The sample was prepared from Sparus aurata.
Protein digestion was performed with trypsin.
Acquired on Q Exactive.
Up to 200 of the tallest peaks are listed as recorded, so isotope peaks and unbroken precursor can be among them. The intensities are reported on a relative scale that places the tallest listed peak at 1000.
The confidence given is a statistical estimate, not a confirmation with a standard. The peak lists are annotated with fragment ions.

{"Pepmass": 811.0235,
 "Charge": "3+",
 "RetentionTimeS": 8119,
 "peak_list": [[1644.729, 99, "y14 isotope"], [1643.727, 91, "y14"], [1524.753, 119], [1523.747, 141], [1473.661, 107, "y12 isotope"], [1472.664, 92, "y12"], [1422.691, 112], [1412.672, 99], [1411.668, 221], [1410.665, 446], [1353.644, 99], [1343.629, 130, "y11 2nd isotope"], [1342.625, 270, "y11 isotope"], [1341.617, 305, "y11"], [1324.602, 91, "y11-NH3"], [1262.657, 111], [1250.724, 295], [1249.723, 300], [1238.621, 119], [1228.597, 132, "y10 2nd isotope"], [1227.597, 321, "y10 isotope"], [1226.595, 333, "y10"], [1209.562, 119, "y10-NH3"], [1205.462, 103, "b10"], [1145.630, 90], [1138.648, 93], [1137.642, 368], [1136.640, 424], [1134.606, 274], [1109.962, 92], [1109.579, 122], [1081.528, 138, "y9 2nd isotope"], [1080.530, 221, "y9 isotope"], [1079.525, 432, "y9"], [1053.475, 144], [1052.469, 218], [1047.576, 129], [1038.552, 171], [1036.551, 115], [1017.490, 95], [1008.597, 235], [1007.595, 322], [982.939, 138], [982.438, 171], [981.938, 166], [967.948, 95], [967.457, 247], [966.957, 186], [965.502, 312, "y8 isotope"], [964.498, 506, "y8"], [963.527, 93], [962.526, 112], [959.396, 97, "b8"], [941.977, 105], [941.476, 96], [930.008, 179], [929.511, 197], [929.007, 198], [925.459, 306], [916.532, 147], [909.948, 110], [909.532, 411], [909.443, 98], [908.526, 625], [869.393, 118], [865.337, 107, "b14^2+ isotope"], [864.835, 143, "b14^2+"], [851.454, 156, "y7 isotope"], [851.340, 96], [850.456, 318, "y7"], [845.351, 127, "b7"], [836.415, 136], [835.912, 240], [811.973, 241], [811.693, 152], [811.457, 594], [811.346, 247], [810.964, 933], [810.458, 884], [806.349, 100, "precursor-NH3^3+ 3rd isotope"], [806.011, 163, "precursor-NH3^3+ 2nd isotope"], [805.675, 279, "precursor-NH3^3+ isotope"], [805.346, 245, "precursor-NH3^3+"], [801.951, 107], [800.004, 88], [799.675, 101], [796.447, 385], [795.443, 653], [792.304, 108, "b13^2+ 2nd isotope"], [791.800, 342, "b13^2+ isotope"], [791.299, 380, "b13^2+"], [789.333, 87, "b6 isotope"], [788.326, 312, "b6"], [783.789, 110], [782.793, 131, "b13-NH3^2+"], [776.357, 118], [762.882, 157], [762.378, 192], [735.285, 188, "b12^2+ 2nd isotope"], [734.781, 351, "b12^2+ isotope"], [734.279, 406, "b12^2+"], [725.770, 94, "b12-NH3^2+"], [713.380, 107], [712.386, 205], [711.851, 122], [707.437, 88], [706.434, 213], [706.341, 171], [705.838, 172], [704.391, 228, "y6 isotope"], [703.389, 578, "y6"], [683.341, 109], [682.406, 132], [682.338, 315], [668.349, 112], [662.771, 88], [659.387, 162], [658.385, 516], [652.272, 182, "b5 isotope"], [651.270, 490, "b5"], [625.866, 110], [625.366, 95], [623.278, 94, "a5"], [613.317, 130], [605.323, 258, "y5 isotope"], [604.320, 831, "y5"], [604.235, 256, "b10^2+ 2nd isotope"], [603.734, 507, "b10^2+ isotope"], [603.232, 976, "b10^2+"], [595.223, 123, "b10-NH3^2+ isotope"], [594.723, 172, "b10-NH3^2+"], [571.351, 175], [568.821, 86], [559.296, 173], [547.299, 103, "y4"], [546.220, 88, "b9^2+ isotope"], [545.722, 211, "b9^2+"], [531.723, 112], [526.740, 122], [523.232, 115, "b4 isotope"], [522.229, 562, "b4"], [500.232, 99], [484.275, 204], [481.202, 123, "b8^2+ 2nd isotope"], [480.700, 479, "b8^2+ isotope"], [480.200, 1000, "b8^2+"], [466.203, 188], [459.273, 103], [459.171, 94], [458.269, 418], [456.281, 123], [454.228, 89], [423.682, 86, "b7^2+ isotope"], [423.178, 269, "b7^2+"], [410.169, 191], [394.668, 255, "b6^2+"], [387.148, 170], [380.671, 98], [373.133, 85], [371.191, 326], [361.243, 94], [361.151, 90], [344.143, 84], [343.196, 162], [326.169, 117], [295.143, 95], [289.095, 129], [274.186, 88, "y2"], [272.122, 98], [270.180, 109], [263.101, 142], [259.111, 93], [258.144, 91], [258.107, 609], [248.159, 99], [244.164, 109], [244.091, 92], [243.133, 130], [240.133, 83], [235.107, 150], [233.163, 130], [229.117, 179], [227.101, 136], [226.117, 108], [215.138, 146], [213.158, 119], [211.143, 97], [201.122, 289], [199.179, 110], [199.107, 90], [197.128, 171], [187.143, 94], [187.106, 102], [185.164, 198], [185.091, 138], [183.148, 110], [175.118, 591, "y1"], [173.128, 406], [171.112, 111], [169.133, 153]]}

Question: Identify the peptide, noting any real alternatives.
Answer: RYSDEHGNMDFDNFVGC[+57.0215]LVR
Probability correct: 99%

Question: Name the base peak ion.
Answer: Identity of m/z 480.200: b8^2+ - the first 8 residues (RYSDEHGN), charge 2+.

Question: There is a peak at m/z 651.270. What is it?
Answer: The peak at m/z 651.270 belongs to b5, i.e. the first 5 residues (RYSDE), charge 1+.

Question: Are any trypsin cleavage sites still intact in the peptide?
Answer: Missed after R1; count 1.

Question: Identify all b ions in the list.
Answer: b4, b5, b6, b7, b8, b9, b10, b12, b13 and b14.